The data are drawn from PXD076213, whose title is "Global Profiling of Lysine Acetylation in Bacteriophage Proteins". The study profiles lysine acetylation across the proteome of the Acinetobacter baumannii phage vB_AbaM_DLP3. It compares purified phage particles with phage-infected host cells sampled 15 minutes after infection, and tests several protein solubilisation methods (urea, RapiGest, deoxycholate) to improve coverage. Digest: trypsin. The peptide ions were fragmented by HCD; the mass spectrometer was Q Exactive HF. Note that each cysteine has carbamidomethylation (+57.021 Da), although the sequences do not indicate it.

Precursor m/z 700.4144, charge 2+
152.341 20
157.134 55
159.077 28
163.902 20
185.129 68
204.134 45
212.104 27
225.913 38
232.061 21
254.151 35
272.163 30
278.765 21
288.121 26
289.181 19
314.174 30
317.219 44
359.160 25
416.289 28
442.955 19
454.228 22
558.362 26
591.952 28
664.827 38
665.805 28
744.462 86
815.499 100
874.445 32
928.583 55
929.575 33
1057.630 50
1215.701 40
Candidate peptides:
1) LASAELASVAAVLGK | high
Molecular formula: C62H110N16O20; Calculated monoisotopic mass: 1398.8082 Da; Mass error: +4.3 ppm; Explained intensity: 68%; Bond coverage: 10 of 14; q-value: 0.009; Precursor neutral mass: 1398.814 Da; Order not shown by the fragments: L1-A2, S8-V9, G14-K15
Fragment matches: y2 at 204.134; y3 at 317.219; y4 at 416.289; y6 at 558.362; y8 at 744.462; y9 at 815.499; y10 at 928.583; y11 at 1057.630; y13 at 1215.701; b2 at 185.129; b3 at 272.163; b3-H2O at 254.151; b5-H2O at 454.228; a2 at 157.134; int AS at 159.077; int SAE at 288.121; int AEL at 314.174